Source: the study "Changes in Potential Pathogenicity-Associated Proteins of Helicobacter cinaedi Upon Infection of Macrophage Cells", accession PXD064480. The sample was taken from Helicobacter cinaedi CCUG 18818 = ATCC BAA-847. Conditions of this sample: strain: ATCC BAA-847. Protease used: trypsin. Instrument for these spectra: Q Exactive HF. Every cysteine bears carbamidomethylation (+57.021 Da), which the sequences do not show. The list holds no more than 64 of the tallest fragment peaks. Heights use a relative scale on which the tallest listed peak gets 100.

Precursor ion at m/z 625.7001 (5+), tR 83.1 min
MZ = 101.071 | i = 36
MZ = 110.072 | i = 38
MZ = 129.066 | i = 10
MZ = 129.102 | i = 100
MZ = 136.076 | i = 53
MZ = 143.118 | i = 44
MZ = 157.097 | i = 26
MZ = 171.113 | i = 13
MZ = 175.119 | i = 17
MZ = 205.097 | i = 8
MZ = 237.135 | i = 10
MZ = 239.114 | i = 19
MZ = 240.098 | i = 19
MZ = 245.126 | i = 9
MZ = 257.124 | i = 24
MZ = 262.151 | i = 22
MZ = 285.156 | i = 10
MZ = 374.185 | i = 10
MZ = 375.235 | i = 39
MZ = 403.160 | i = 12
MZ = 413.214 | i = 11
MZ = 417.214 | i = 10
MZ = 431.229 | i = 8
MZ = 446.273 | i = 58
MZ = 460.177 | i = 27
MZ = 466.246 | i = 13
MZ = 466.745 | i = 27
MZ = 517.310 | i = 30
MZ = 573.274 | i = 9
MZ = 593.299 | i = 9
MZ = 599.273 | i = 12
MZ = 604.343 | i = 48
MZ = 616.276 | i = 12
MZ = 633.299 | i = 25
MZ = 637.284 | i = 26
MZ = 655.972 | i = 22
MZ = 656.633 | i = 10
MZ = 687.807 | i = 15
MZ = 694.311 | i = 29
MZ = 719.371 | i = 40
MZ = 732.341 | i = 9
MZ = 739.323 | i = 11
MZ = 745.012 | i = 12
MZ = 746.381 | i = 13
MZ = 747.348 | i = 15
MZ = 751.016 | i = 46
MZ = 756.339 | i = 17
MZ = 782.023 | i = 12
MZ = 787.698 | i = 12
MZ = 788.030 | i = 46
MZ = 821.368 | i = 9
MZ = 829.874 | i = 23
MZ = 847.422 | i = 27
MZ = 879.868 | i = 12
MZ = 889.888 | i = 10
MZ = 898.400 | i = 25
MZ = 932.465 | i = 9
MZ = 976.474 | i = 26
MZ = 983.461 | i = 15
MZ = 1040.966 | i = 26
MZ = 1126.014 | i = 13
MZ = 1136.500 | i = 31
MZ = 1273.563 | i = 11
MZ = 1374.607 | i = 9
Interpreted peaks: 175.119 y1; 262.151 y2; 375.235 y3; 446.273 y4; 517.310 y5; 604.343 y6; 719.371 y7; 847.422 y8; 976.474 y9; 1136.500 y10; 1273.563 y11; 637.284 y11^2; 1374.607 y12; 687.807 y12^2; 756.339 y13^2; 829.874 y14^2; 898.400 y15^2; 599.273 y15^3; 983.461 y17^2; 655.972 y17^3; 1040.966 y18^2; 694.311 y18^3; 1126.014 y20^2; 751.016 y20^3; 157.097 b2; 285.156 b3; 413.214 b4; 633.299 b6; 746.381 b7; 245.126 y2-NH3; 889.888 y15-NH3^2; 616.276 b6-NH3; 129.102 a2; 143.118 internal-GL-CO; 171.113 internal-GL; 239.114 internal-HT; 257.124 internal-QQ; 101.071 imm Q; 110.072 imm H; 136.076 imm Y
Best match: GVQQYGLQGIDGLHFHTHCEQDSAALSR - 99%
Modified residues: only the fixed ones
Formula: C133H202N42O44S
Theoretical neutral mass: 3123.4581 Da
Precursor error: +1.9 ppm
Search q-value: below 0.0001
From protein: Carboxynorspermidine/carboxyspermidine decarboxylase (nspC, A0AAI8QGC8)
Residues: 188-215
Neutral mass: 3123.464 Da
Residues the ladder does not order: G1-V2, Y5-G6, G9-I10, G12-L13